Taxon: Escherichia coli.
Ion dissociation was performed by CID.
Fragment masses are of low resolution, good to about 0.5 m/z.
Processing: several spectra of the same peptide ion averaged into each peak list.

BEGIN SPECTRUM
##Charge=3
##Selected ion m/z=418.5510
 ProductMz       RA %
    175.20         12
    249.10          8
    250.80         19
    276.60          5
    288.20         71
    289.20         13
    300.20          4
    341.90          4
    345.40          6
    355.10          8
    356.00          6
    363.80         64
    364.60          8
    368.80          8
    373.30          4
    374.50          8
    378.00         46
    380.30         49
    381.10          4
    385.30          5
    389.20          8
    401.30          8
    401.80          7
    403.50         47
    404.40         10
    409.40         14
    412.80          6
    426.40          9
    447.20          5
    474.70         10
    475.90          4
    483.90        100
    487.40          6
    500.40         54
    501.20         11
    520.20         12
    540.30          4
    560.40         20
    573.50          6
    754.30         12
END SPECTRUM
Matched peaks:
| m/z | ion |
|---|---|
| 483.90 | b8 2+ |
| 288.20 | y2 |
| 500.40 | y4 |
| 380.30 | y9 3+ |
| 403.50 | y3 |
| 378.00 | b6 2+ |
| 250.80 | y4 2+ |
| 409.40 | y7-H2O 2+ |
| 175.20 | y1 |
| 520.20 | b4 |
| 754.30 | b6 |
| 501.20 | y4 13C |
| 404.40 | y3 13C |
| 474.70 | b8-H2O 2+ |
| 426.40 | b7 2+ |
| 401.30 | b3-H2O |
| 412.80 | precursor-H2O 3+ |
| 385.30 | y3-H2O |
| 540.30 | b9 2+ |
Peptide: DRFTPHPDLR
ID confidence: 0.99
Could also be: none close
Modified residues: none | Chemical formula: C55H84N18O16 | Calculated monoisotopic mass: 1252.6313 Da | Explained intensity: 71% | Backbone bonds with an ion: 6 of 9 | Protein: Glutarate 2-hydroxylase (glaH, P76621) | Position in protein: 295-304 | Taxon: Escherichia coli